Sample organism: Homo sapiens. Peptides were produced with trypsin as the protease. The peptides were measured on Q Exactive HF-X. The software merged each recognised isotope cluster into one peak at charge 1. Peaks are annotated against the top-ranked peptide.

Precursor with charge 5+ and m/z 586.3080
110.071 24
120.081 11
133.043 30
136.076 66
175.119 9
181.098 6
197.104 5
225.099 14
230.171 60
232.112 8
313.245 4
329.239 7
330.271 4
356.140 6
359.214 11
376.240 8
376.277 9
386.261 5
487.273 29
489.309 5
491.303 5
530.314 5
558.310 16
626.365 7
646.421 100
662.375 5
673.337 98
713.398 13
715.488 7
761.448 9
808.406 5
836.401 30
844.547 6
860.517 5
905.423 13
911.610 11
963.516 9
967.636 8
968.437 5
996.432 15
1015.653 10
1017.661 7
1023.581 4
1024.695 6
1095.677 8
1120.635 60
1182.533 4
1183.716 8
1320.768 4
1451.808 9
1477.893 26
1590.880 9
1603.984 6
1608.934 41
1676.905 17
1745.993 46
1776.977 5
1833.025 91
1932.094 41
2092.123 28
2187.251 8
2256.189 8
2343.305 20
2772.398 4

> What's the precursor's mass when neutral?
The neutral mass is 2926.504 Da, from (m/z − 1.00728) × 5.

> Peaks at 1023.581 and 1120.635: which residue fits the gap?
Difference 97.054, in line with proline (P) (residue mass 97.053).

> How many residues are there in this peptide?
It has 19 residues.

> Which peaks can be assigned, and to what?
  110.071 imm(H)
  133.043 imm(C(cam))
  136.076 imm(Y)
  175.119 y1
  197.104 int. SH-CO
  225.099 int. SH
  230.171 tag ion
  356.140 int. SHM
  359.214 b1
  487.273 b2
  489.309 int. MK(tmt)
  530.314 a3
  558.310 b3
  626.365 int. HMK(tmt)
  646.421 y4
  673.337 b4
  713.398 int. SHMK(tmt)
  761.448 y5
  808.406 a5
  836.401 b5
  860.517 y6
  968.437 a6
  996.432 b6
  1023.581 y7
  1120.635 y8
  1182.533 b8
  1477.893 y9
  1608.934 y10
  1745.993 y11
  1833.025 y12
  1932.094 y13
  2092.123 y14

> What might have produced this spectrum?
(tmt)-EQADYC(cam)VSHMK(tmt)PYVDGK(tmt)GR
Estimated probability: 99%